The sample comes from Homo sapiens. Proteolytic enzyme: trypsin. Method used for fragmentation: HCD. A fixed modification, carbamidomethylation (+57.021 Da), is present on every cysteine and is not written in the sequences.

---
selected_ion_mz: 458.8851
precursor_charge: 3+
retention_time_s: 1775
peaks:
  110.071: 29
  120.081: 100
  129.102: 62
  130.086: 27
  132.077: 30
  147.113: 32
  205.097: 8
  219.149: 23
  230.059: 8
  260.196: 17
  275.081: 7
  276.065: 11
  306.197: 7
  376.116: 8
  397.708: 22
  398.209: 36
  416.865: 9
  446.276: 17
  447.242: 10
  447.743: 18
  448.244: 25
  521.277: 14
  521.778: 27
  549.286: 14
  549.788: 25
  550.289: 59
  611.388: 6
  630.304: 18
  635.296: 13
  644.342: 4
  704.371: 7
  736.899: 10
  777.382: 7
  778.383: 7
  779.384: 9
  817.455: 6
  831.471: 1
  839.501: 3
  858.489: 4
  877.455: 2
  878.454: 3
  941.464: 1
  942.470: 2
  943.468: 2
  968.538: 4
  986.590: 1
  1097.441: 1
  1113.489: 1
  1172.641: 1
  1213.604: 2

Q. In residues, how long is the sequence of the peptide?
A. The peptide is 11 residues long.

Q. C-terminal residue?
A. Lysine (K)

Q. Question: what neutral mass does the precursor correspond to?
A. From (m/z − 1.00728) × 3 we get 1373.633 Da.

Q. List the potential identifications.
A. CDMEDIHTLLK
P(correct): 0.99

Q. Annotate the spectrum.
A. 110.07 [Imm-H], 129.10 [y(1)-H2O], 130.09 [y(1)-NH3], 147.11 [y(1)], 260.20 [y(2)], 276.07 [b(2)], 306.20 [y(5)^2+], 376.12 [internal DME], 550.29 [y(9)^2+], 611.39 [y(5)], 839.50 [y(7)], 968.54 [y(8)], 1097.44 [b(9)-H2O]

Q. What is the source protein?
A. TBC1 domain family member 4 (TBC1D4, O60343), residues 906 to 916.